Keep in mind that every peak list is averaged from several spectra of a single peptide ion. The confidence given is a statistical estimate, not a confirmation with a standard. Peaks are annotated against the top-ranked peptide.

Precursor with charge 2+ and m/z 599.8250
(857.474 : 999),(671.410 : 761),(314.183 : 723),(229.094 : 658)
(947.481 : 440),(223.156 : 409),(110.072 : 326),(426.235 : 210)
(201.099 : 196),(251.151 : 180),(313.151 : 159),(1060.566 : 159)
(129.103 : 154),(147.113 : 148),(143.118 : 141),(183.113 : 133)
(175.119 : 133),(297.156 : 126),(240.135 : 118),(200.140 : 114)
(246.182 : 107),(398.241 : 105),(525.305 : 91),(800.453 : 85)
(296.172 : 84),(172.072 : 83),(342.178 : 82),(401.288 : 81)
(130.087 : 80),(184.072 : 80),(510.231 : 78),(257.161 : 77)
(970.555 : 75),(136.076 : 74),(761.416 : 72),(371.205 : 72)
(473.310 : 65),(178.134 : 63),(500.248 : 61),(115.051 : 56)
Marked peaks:
* 147.113 = y1
* 246.182 = y2
* 473.310 = y4
* 671.410 = y6
* 800.453 = y7
* 857.474 = y8
* 970.555 = y9
* 115.051 = b2
* 172.072 = b3
* 229.094 = b4
* 342.178 = b5
* 129.103 = y1-H2O
* 130.087 = y1-NH3
* 510.231 = b7-H2O
* 201.099 = a4
* 314.183 = a5
* 313.151 = internal PTN
* 426.235 = internal PTNI
* 525.305 = internal PTNIV
Peptide candidates:
  GGGGIGEPTNIVK (prob. 99%)
Theoretical neutral mass: 1197.6354 Da | Matched intensity: 61%

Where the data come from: The sample is from Escherichia coli. How were the ions fragmented? By HCD.